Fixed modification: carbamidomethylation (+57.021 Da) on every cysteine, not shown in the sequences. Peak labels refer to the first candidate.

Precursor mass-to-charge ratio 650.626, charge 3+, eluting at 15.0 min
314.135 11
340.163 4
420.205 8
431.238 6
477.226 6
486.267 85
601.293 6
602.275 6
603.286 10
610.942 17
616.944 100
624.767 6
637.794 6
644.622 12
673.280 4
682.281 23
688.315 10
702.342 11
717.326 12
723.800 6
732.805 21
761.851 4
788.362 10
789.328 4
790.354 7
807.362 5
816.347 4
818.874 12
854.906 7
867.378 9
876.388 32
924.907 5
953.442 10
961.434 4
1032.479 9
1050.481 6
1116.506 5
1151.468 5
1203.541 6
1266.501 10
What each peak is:
- y5, 486.267
- y6 +D, 601.293
- y7 +T, 702.342
- y8²⁺ +H, 420.205
- y10 +GG, 953.442
- y10²⁺, 477.226
- y11 +Y, 1116.506
- y12 +S, 1203.541
- y12²⁺, 602.275
- y13²⁺ +A, 637.794
- y14²⁺ +T, 688.315
- y15²⁺ +F, 761.851
- y16²⁺ +G, 790.354
- y17²⁺ +G, 818.874
- y18²⁺ +N(deam), 876.388
- y19²⁺ +P, 924.907
- y19³⁺, 616.944
- b3 +TPN(deam), 314.135
- b13²⁺, 624.767
- b15²⁺ +TD, 732.805
- y18-H2O²⁺, 867.378
- b9-H2O, 816.347
- b15-H2O²⁺, 723.800
- prec-H2O³⁺, 644.622
- PGNA internal, 340.163
Best candidate: TPN(deam)GGFTASYGGHTDPGNAK
Conf.: almost certain
Elemental formula: C83H120N24O31; Calculated monoisotopic mass: 1948.8551 Da; Matched intensity: 75%; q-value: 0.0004; Source protein: LysM domain protein (MXAN_0563, Q1DEU1); Protein positions: 138-157; Species: Myxococcus xanthus; Residues the ladder does not order: P16-K20

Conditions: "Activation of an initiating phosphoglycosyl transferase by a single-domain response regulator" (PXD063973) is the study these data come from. Material from Myxococcus xanthus DK 1622 was analysed. Sample conditions: strain: DK1622 background; material: cells. The peptides result from digestion with trypsin. Spectra from Orbitrap Exploris 480, fragmentation method HCD.